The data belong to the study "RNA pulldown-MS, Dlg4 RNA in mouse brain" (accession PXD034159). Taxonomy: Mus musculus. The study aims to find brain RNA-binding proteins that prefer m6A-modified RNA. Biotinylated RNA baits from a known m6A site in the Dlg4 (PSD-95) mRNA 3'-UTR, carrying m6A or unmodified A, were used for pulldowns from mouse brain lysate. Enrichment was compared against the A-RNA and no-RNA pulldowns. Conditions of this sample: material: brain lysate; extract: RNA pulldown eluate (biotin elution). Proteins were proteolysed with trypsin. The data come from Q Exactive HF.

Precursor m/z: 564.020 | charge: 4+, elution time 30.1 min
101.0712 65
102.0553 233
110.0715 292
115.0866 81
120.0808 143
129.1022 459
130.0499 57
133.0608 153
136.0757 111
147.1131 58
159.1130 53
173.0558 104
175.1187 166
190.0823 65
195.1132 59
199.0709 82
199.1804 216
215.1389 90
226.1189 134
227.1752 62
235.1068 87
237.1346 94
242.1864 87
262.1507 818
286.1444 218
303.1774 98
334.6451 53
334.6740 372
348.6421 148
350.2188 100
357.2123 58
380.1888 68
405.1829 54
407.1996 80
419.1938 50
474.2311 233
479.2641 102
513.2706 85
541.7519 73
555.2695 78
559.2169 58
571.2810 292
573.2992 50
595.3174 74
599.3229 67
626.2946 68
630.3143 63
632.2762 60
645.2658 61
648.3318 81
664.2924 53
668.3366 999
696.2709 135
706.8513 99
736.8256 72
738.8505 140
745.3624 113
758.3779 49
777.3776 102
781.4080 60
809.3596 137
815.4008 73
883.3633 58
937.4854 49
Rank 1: LKDFGSEPQM(+15.99)ADHLPPPDSR (confidence 0.99)
Calculated mass: 2252.0532 Da
Intensity explained: 56%
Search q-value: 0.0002
Protein match: YLP motif-containing protein 1 (Ylpm1, Q9R0I7)
Position in protein: 718-737
Interpreted peaks:
101.0712 65 (imm Q)
102.0553 233 (imm E)
110.0715 292 (imm H)
115.0866 81 (n/a)
120.0808 143 (imm F)
129.1022 459 (n/a)
130.0499 57 (n/a)
133.0608 153 (n/a)
136.0757 111 (n/a)
147.1131 58 (n/a)
159.1130 53 (n/a)
173.0558 104 (n/a)
175.1187 166 (y1)
190.0823 65 (n/a)
195.1132 59 (internal PP)
199.0709 82 (n/a)
199.1804 216 (n/a)
215.1389 90 (n/a)
226.1189 134 (internal PQ)
227.1752 62 (n/a)
235.1068 87 (n/a)
237.1346 94 (n/a)
242.1864 87 (b2)
262.1507 818 (y2)
286.1444 218 (y5++)
303.1774 98 (n/a)
334.6451 53 (n/a)
334.6740 372 (y6++)
348.6421 148 (n/a)
350.2188 100 (n/a)
357.2123 58 (b3)
380.1888 68 (b7-H2O++)
405.1829 54 (n/a)
407.1996 80 (n/a)
419.1938 50 (n/a)
474.2311 233 (y4)
479.2641 102 (n/a)
513.2706 85 (n/a)
541.7519 73 (n/a)
555.2695 78 (n/a)
559.2169 58 (internal PQM(+15.99)AD)
571.2810 292 (y5)
573.2992 50 (n/a)
595.3174 74 (n/a)
599.3229 67 (n/a)
626.2946 68 (y11++)
630.3143 63 (n/a)
632.2762 60 (n/a)
645.2658 61 (n/a)
648.3318 81 (b6)
664.2924 53 (n/a)
668.3366 999 (y6)
696.2709 135 (n/a)
706.8513 99 (y13-CH4SO++)
736.8256 72 (b13++)
738.8505 140 (y13++)
745.3624 113 (n/a)
758.3779 49 (n/a)
777.3776 102 (b7)
781.4080 60 (n/a)
809.3596 137 (n/a)
815.4008 73 (n/a)
883.3633 58 (n/a)
937.4854 49 (n/a)